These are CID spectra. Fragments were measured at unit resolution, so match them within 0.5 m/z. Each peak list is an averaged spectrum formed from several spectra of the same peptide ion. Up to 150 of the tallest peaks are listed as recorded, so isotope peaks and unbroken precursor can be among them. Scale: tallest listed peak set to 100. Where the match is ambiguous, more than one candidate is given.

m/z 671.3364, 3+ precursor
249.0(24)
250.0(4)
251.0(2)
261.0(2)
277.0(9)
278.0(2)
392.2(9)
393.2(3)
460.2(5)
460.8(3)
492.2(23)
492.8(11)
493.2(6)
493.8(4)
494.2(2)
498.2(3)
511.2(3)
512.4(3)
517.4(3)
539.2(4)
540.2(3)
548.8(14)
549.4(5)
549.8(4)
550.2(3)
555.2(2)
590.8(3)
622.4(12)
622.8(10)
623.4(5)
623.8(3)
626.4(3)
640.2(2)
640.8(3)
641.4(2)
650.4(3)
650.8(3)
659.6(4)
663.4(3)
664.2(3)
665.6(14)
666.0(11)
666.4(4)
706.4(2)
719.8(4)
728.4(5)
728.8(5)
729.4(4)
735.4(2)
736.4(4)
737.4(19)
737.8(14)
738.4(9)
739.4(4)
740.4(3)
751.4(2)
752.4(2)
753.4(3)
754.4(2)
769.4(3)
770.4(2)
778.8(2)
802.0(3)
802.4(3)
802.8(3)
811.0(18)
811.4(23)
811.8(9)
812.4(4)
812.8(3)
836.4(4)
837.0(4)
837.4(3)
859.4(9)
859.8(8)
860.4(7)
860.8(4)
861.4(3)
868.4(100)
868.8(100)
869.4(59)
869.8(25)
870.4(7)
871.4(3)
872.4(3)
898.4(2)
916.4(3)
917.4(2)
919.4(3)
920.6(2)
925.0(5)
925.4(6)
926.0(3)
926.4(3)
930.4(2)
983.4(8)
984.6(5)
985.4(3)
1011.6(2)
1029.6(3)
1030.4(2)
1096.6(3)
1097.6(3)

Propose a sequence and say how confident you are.
YLDFETFLPM(ox)LQHVSR
Confidence: 99%
Runners-up: none close

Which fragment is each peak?
498.2 -> y4, 626.4 -> y5, 983.4 -> y8, 1096.6 -> y9, 548.8 -> y9++, 622.4 -> y10++, 737.4 -> y12++, 811.4 -> y13++, 868.4 -> y14++, 277.0 -> b2, 392.2 -> b3, 539.2 -> b4, 769.4 -> b6, 859.4 -> y14-H2O++, 249.0 -> a2, 492.2 -> y8++ or y12+++, 665.6 -> prec-H2O+++, 393.2 -> b3 isotope, 984.6 -> y8 isotope

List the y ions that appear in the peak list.
y4, y5, y8, y9, y10, y12, y13 and y14.

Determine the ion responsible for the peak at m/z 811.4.
m/z 811.4: y13++, the last 13 residues (FETFLPMLQHVSR), charge 2+.

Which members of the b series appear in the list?
b2, b3, b4 and b6.

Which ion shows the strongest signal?
That peak, m/z 868.4, is y14++: the last 14 residues (DFETFLPMLQHVSR), charge 2+.